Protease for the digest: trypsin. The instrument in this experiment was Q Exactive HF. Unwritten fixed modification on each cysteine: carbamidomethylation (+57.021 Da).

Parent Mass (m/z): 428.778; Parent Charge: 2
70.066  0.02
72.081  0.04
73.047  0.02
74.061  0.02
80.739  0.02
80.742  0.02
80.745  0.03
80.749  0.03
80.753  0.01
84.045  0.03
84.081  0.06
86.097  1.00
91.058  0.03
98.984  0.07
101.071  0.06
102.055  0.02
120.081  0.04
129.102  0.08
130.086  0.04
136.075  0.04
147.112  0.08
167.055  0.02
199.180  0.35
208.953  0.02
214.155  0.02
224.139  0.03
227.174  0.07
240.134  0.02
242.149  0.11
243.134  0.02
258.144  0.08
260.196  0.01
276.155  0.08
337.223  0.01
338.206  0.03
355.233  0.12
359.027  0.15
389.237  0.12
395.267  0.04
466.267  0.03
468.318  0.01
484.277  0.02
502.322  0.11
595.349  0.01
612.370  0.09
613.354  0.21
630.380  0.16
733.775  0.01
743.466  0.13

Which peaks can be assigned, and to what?
Imm-E-H2O at 84.045; Imm-K-NH3 at 84.081; Imm-L/I at 86.097; Imm-Q at 101.071; Imm-E at 102.055; y1-H2O at 129.102; y1-NH3 at 130.086; y1 at 147.112; a2 at 199.180; int(LQ-CO) at 214.155; b2 at 227.174; int(LQ) at 242.149; int(LE) at 243.134; y2-H2O at 258.144; y2 at 276.155; b3-H2O at 337.223; b3-NH3 at 338.206; b3 at 355.233; y3 at 389.237; b4 at 468.318; int(QLLE) at 484.277; y4 at 502.322; y5-H2O at 612.370; y5-NH3 at 613.354; y5 at 630.380; y6 at 743.466

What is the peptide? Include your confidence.
LLQLLEK
Conf.: very strong

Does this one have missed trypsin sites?
None.

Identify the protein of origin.
MICOS complex subunit MIC19 (A0A3Q0KFK5), residues 71 to 77 (other genes whose proteins hold it: 1).